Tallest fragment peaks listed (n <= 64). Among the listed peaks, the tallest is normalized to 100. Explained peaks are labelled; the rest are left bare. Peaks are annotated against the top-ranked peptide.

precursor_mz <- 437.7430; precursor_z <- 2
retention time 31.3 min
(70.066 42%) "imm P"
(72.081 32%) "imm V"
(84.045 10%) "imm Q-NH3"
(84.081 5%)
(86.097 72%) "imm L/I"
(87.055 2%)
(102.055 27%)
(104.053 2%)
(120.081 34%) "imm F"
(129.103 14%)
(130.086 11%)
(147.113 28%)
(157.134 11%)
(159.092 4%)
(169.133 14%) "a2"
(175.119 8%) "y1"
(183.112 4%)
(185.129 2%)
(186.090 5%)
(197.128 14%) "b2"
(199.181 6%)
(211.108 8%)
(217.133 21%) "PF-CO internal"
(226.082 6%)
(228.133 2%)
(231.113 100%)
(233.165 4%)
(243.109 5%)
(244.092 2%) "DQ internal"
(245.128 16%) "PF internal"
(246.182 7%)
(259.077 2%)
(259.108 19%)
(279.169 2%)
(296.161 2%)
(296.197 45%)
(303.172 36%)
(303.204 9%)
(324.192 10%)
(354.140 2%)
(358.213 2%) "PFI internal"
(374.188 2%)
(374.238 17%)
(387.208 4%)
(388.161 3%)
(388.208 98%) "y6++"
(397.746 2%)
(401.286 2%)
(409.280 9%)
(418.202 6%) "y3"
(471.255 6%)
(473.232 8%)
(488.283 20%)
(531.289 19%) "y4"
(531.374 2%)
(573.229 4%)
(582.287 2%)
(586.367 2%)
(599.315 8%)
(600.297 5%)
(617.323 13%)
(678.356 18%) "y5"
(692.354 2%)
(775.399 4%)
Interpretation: VPFIDQR - very strong
Chemical formula: C40H63N11O11; Precursor mass error: +0.7 ppm; Protein match: glutathione transferase (PSYICH_LOCUS2825, A0A9P0CIJ5); Protein's organism: Psylliodes chrysocephalus; Measured neutral mass: 873.471 Da

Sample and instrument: The biological material was derived from Psylliodes chrysocephalus. Recorded for this sample: material: whole body, adult females (pool of 4). Proteolysis: trypsin. Fragment spectra were generated by HCD and measured on Q Exactive.